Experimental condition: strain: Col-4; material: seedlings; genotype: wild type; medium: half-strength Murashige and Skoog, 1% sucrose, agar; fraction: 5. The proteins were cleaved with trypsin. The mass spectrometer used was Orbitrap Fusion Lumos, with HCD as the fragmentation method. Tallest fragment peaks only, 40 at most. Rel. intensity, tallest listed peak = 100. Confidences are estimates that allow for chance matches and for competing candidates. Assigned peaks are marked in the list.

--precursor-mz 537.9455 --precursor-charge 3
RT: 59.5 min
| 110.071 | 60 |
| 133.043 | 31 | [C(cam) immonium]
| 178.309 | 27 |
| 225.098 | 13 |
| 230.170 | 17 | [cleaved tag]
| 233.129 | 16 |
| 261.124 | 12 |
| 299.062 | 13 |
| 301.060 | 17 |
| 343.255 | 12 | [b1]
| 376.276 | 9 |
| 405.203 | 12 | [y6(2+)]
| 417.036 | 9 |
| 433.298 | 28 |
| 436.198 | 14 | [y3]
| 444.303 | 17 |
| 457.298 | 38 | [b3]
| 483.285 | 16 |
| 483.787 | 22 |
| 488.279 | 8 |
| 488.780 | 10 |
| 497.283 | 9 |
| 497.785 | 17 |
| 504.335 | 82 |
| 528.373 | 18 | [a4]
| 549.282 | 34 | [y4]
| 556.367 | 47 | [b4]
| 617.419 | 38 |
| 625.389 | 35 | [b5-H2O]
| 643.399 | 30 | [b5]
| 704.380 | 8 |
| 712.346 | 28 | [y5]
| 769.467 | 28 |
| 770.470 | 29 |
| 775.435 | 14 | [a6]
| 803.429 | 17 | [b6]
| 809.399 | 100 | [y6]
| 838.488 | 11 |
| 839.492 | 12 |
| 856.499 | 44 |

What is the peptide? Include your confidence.
- (tmt)-IGGVSC(cam)PYIC(cam)TR (prob. 99%)

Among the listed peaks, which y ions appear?
y3, y4, y5 and y6.

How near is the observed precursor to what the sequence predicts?
The mass error is +2.2 ppm, as the calculated m/z is 537.9443.